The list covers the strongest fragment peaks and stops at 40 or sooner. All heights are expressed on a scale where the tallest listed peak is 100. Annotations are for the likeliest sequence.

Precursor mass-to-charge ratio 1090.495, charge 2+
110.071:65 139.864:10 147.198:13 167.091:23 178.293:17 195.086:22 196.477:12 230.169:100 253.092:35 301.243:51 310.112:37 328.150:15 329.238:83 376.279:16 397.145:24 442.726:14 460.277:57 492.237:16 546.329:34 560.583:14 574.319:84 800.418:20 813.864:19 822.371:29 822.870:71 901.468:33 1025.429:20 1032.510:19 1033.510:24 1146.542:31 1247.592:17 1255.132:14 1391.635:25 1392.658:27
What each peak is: 329.238 -> b1 +[TMT6plex]-V, 460.277 -> b2 +M, 574.319 -> b3 +N, 800.418 -> b5 +PE, 901.468 -> b6 +T, 1032.510 -> b7 +M, 1146.542 -> b8 +N, 1247.592 -> b9 +T, 1391.635 -> b11 +SG, 822.371 -> b13++ +HD, 813.864 -> b13-NH3++, 301.243 -> a1, 546.329 -> a3, 167.091 -> int(GH-CO), 195.086 -> int(GH), 253.092 -> int(HD), 310.112 -> int(GHD), 328.150 -> int(PET), 397.145 -> int(SGHD), 110.071 -> immonium H, 230.169 -> whole tag, 1033.510 -> b7 isotope
Rank 1: [TMT6plex]-VMNPETMNTSGHDFEEL (very high)
Modified residues: a TMT 6/10/11-plex tag on the N-terminus
Calculated mass: 2178.9765 Da
Share of listed intensity explained: 78%
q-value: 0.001
Observed mass: 2178.975 Da
Stretches of unproven order: P4-E5, S10-G11, H12-D13, F14-L17

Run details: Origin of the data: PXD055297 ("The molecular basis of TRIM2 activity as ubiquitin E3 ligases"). Species in the dataset: Homo sapiens and Mus musculus. Digestion enzyme: trypsin. Fragmentation = HCD.